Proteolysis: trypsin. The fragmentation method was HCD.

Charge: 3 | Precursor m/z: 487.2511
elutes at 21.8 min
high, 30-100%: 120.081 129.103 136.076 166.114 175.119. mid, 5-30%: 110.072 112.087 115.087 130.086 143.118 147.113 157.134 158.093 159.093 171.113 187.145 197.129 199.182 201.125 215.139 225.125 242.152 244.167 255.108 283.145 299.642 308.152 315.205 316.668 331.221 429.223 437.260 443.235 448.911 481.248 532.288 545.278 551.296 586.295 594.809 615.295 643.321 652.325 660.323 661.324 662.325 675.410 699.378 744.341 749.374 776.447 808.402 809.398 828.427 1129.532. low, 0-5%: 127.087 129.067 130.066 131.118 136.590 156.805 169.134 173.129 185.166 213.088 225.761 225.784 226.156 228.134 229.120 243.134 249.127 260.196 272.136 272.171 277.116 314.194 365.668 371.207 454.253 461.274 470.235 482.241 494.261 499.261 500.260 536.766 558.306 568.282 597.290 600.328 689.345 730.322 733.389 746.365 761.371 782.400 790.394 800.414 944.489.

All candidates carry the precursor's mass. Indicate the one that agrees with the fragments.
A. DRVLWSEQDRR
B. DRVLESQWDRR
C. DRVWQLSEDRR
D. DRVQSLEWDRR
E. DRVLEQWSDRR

Answer: D

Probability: 0.99
Fragment ions: 175.119 is y1 +R, 331.221 is y2 +R, 166.114 is y2^2+, 316.668 is y4^2+ +WD, 761.371 is y5 +E, 481.248 is y7^2+ +SL, 545.278 is y8^2+ +Q, 594.809 is y9^2+ +V, 448.911 is y10^3+ +R, 272.136 is b2 +DR, 371.207 is b3 +V, 499.261 is b4 +Q, 586.295 is b5 +S, 699.378 is b6 +L, 828.427 is b7 +E, 1129.532 is b9 +WD, 643.321 is b10^2+ +R, 158.093 is y1-NH3, 314.194 is y2-NH3, 429.223 is y3-NH3, 615.295 is y4-NH3, 308.152 is y4-NH3^2+, 744.341 is y5-NH3, 536.766 is y8-NH3^2+, 255.108 is b2-NH3, 482.241 is b4-NH3, 568.282 is b5-H2O, 112.087 is immonium R-NH3, 159.093 is immonium W